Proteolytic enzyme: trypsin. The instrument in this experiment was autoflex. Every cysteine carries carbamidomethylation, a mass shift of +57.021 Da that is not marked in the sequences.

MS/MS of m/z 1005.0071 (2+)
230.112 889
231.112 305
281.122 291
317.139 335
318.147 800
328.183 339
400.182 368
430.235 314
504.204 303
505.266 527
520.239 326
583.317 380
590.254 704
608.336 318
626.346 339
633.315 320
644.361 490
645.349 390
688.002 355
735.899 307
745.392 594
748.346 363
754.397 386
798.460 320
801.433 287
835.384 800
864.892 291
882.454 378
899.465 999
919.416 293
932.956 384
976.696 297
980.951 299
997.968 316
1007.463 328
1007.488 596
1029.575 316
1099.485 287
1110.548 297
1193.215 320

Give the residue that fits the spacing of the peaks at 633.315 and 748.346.
Here the gap is 115.031, a match for aspartate (D) with its residue mass of 115.027.

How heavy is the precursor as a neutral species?
By the relation M = (m/z − 1.00728) × 2, M is 2008.000 Da.

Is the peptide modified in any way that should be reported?
None to report.

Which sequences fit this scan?
EVYLQDSFKPLVCISPN, probability 98%

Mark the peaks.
[(230.112, "y2+ +PN"), (430.235, "y4+ +IS"), (590.254, "y5+ +C"), (899.465, "y8+ +PLV"), (505.266, "b4+"), (633.315, "b5+ +Q"), (748.346, "b6+ +D"), (835.384, "b7+ +S"), (1110.548, "b9+ +FK"), (882.454, "y8-NH3+"), (520.239, "int(YLQD)")]